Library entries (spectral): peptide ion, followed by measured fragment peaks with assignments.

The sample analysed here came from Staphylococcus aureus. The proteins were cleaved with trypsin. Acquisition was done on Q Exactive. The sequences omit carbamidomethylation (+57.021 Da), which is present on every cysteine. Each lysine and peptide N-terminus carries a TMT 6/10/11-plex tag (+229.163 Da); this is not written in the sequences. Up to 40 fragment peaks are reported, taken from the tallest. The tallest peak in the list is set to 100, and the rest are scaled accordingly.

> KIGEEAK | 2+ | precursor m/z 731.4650
155.126 2
158.136 2
173.150 2
175.119 13
230.170 20 "cleaved tag"
257.161 2
274.187 100
288.203 12
315.259 2
343.254 3
372.188 2
376.276 6 "y1"
389.214 3
444.266 2
447.313 6 "y2"
458.281 16
557.349 8
559.434 2 "a1"
574.376 3
575.361 11
587.428 13 "b1"
671.429 21
672.517 2 "a2"
689.440 2
697.408 2
700.512 4 "b2"
713.450 8
714.435 33
722.462 3 "p-H2O(2+)"
762.420 8 "y5"
875.503 9 "y6"
886.576 4 "b4"
987.623 1 "a5"
1015.619 6 "b5"
1086.656 3 "b6"
1104.667 4
1232.761 6
1286.776 3
1289.788 2
1303.799 18
ID confidence: secure, 98%

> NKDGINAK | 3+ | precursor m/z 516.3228
173.150 5
188.160 5
230.170 57 "cleaved tag"
248.181 11
316.218 4 "a1"
344.212 9 "b1"
376.276 20 "y1"
408.251 5
447.313 18 "y2"
502.321 4
510.318 7 "p-H2O(3+)"
544.327 4 "y3-NH3"
561.355 32 "y3"
658.371 7
660.373 6
673.475 7 "a2"
674.441 4 "y4"
701.469 7 "b2"
730.426 8
731.461 46 "y5"
744.513 7
816.498 100 "b3"
846.487 10 "y6"
873.519 24 "b4"
958.608 26 "a5"
986.604 14 "b5"
1072.653 5 "a6"
1100.646 25 "b6"
1171.684 10 "b7"
1189.695 11
1203.747 9 "y7"
1213.675 4
1230.700 14
1232.699 19
1236.720 12
1238.713 13
1317.787 13
1371.805 12
1388.826 62
1529.926 19
ID confidence: secure, 99%